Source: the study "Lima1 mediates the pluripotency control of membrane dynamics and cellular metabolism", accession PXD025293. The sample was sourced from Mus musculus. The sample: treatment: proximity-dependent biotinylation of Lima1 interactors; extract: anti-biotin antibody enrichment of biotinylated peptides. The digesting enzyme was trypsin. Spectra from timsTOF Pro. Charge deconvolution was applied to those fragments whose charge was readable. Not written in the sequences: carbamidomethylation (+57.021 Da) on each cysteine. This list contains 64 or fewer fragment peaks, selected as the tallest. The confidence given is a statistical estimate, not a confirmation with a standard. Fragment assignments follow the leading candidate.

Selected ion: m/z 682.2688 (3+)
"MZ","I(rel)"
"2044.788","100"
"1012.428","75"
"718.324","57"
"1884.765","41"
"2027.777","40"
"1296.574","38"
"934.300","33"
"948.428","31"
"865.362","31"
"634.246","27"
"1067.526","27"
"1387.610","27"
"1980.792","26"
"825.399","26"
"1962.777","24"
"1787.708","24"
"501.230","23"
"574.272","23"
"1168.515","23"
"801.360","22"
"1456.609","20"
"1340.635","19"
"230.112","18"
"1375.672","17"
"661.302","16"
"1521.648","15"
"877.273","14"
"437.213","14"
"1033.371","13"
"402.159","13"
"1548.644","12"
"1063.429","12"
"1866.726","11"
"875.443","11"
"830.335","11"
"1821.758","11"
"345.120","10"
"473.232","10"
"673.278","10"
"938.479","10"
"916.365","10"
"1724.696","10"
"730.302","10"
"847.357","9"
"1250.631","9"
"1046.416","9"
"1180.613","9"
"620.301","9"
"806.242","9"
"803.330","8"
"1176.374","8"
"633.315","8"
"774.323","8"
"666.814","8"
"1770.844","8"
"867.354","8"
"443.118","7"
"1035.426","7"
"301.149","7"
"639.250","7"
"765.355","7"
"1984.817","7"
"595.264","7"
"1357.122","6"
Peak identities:
y3: 437.21
y4: 574.27
y5: 661.30
y6: 718.32
y7: 865.36
y8: 1012.43
y10: 1168.52
y12: 1296.57
y13: 1456.61
y16: 1787.71
y17: 1884.77
b3: 345.12
b7: 806.24
b8: 877.27
b9: 934.30
b10: 1033.37
y7-64: 801.36
y7-18: 847.36
y8-64: 948.43
y14-64: 1521.65
precursor: 2044.79
Suggested sequence: CPSDECGAGVFM[+15.9949]GSHFDR
Confidence: 0.99
Modified residues: oxidation on M12 | Chemical formula: C83H121N25O30S3 | Monoisotopic mass: 2043.7873 Da | Share of listed intensity explained: 52% | Source protein: Ubiquitin-ribosomal protein eS31 fusion protein (Rps27a, P62983) | Position in protein: 121-138 | Species: Mus musculus | Specificity: one end was not made by the enzyme | Residues whose order the peaks leave open: D4-E5, F16-R18